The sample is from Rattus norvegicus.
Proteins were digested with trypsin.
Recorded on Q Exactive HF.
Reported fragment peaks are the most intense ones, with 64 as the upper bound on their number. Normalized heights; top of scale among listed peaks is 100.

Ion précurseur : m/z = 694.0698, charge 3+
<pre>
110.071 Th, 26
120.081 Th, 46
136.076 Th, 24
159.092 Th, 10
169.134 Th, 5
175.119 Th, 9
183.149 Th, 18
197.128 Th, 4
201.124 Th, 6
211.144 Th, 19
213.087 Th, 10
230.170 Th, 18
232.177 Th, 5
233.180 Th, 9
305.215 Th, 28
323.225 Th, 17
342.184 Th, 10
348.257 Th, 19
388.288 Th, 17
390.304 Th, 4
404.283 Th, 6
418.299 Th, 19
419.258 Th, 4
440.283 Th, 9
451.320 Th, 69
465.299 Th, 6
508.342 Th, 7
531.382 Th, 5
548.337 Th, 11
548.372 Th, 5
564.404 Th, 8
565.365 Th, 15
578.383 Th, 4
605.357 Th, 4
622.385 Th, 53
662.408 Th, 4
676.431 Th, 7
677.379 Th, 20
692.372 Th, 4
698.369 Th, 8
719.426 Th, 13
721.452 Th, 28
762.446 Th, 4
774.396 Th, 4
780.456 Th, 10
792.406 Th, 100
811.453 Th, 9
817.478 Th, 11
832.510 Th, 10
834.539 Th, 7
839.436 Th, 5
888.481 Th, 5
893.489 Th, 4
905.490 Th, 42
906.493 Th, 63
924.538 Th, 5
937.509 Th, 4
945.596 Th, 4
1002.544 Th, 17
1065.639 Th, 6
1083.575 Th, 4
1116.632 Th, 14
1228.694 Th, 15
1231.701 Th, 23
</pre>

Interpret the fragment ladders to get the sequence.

A neutral mass of 2079.188 Da follows from the precursor at m/z 694.0698 with charge 3+.

y series, C-terminal residue first, counted from water plus a proton (19.018):
y1 451.320: +432.302 = K(+304.21)
y2 565.365: +114.045 = N
y3 622.385: +57.020 = G
y4 721.452: +99.067 = V
y5 834.539: +113.087 = L/I
Last y ion to whole peptide (MH+): 1245.66 = an unread stretch

b ladder (N-terminus first), start = proton (1.007):
b ion 548.337: +547.330 = tentatively R + S, after taking off the terminal +304.21, order unknown
b ion 677.379: +129.042 = E
b ion 792.406: +115.027 = D
b ion 905.490: +113.084 = L/I
b ion 1002.544: +97.054 = P

Joining the ladders at b 1002.544 and y 834.539: 244.12 = tentatively F + P, or L/I + M, order unknown

Combined: [547.330 Da]EDLP[244.12 Da]LVGNK(tmtpro). These steps give only the mass of each gap. L = Leu or Ile.

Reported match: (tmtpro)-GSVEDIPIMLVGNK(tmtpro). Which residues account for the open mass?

The gap of 547.330 is (tmtpro)-GSV, calculated 547.329.
The gap of 244.12 is IM, calculated 244.125.
The peptide's calculated mass is 2079.190 Da.

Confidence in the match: confident, 99%
Fragment matches: 451.320 y1; 565.365 y2; 622.385 y3; 721.452 y4; 834.539 y5; 548.337 b3; 677.379 b4; 792.406 b5; 905.490 b6; 1002.544 b7; 605.357 y3-NH3; 774.396 b5-H2O; 342.184 int PIM; 305.215 intact tag